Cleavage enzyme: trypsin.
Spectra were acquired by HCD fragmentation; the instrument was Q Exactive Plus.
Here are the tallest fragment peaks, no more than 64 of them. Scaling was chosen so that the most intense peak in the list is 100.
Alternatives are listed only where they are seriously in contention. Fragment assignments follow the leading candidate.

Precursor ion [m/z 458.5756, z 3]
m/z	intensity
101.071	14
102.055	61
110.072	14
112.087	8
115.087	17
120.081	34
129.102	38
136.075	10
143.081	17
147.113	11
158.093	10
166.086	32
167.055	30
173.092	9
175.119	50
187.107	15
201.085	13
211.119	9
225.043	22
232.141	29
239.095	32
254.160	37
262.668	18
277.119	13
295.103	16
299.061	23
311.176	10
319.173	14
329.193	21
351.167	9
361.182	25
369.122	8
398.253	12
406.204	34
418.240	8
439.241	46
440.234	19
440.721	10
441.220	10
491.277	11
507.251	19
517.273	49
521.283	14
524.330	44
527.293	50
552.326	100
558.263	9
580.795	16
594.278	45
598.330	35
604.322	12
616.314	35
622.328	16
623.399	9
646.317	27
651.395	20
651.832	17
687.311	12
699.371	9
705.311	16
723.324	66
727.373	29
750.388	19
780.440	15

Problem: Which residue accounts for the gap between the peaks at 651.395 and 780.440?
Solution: Gap of 129.045 observed, consistent with residue mass 129.043 for glutamate (E).

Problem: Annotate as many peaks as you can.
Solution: 175.119 (y1); 319.173 (y3); 406.204 (y4); 507.251 (y5); 594.278 (y6); 723.324 (y7); 651.832 (y12 2+); 439.241 (b4); 552.326 (b5); 651.395 (b6); 780.440 (b7); 158.093 (y1-NH3); 705.311 (y7-H2O); 211.119 (b2-NH3); 524.330 (a5); 623.399 (a6); 102.055 (imm(E)); 112.087 (imm(R-NH3))

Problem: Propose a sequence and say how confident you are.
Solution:
#1 ARPNIVESTSGSR (99%)

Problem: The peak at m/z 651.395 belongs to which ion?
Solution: Peak m/z 651.395 -> b6: the first 6 residues (ARPNIV), charge 1+.

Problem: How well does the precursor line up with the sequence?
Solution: -0.7 ppm, based on a calculated m/z of 458.5759.